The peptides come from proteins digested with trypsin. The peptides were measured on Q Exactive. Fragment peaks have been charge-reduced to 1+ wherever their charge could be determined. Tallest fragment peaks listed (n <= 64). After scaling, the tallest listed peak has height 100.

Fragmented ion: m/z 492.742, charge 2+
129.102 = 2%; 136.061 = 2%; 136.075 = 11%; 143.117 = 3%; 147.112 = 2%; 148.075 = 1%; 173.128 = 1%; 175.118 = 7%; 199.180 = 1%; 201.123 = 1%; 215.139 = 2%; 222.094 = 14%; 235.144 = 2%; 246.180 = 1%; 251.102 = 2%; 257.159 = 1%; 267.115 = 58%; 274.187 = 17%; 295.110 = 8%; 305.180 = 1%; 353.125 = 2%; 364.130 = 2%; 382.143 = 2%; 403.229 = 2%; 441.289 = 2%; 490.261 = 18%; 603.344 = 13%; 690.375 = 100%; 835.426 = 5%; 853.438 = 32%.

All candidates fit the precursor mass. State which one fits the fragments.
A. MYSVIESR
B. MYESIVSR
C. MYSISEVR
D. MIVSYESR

Option C, MYSISEVR.

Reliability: very high, 99%
Labelled peaks: [(136.075, "Imm-Y"), (173.128, "int(SI-CO)"), (175.118, "y1"), (201.123, "int(SI)"), (251.102, "int(YS)"), (257.159, "y2-NH3"), (267.115, "a2"), (274.187, "y2"), (295.110, "b2"), (364.130, "b3-H2O"), (382.143, "b3"), (403.229, "y3"), (490.261, "y4"), (603.344, "y5"), (690.375, "y6"), (835.426, "y7-H2O"), (853.438, "y7")]